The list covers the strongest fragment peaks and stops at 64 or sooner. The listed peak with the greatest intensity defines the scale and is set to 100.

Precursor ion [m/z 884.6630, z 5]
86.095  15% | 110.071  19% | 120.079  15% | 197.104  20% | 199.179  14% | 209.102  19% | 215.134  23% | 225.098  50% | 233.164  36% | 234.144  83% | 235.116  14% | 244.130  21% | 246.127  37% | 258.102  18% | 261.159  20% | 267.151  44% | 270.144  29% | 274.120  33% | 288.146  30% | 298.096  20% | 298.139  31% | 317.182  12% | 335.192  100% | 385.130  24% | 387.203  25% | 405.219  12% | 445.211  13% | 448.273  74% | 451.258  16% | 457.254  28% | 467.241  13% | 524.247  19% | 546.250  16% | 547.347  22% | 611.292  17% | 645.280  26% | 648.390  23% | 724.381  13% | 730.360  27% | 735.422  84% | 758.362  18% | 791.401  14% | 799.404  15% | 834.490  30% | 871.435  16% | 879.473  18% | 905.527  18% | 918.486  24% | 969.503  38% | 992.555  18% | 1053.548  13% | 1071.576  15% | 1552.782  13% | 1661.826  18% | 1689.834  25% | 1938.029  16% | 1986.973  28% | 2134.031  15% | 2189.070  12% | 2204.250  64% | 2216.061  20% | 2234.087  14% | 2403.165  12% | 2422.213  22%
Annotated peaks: 86.095 imm(L/I) | 110.071 imm(H) | 120.079 imm(F) | 199.179 a2+ | 234.144 y2+ | 270.144 internal-TPA | 317.182 y3-H2O+ | 335.192 y3+ | 385.130 internal-SHC[Carbamidomethyl] | 387.203 internal-C[Carbamidomethyl]LL | 448.273 y4+ | 451.258 b4+ | 547.347 y5+ | 611.292 b5+ | 648.390 y6+ | 724.381 b6+ | 735.422 y7+ | 834.490 y8+ | 905.527 y9+ | 918.486 b16-H2O++ | 969.503 b26+++
Possible peptides:
1) LLSHC[Carbamidomethyl]LLVTLAC[Carbamidomethyl]HHPTEFTPAVHASLDKFFAAVSTVLTSK (confidence 90%)
Mods: carbamidomethylation on C5 and carbamidomethylation on C12; Chemical formula: C201H316N52O56S2; Monoisotopic mass: 4418.2919 Da; Explained intensity: 42%; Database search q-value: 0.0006; Neutral mass: 4418.279 Da

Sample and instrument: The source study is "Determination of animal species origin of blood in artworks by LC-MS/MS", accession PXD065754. Recorded for this sample: extract: tryptic peptide digest. Proteins were cut into peptides with trypsin. Instrument | timsTOF HT.